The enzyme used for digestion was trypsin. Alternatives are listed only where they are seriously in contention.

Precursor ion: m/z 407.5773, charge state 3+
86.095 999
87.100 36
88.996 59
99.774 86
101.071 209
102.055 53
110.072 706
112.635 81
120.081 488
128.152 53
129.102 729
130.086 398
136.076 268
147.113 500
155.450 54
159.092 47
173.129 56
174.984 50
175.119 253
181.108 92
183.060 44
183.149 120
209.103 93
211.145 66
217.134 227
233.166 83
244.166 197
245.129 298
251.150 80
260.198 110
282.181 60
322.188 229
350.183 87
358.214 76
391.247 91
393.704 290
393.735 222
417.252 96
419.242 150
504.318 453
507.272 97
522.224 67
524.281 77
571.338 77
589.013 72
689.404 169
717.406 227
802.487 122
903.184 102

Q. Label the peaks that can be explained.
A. y1 +K 147.113, y2 +L 260.198, y4 +PF 504.318, y6 +GQ 689.404, y7 +L 802.487, b2 +PL 211.145, b3 +A 282.181, b4 +H 419.242, b7 +LGQ 717.406, y1-H2O 129.102, y1-NH3 130.086, b6-H2O 571.338, a2 183.149, a4 391.247, int AH-CO 181.108, int AH 209.103, int PF-CO 217.134, int PF 245.129, int HL 251.150, int LAH 322.188, int PFL 358.214, imm. L/I 86.095, imm. Q 101.071, imm. H 110.072, imm. F 120.081

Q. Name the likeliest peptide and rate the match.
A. PLAHLGQPFLK
Probability: 99%

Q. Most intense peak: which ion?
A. At m/z 86.095 the ion is imm. L/I, which denotes the immonium ion of leucine or isoleucine.

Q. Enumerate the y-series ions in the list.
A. y1, y2, y4, y6 and y7.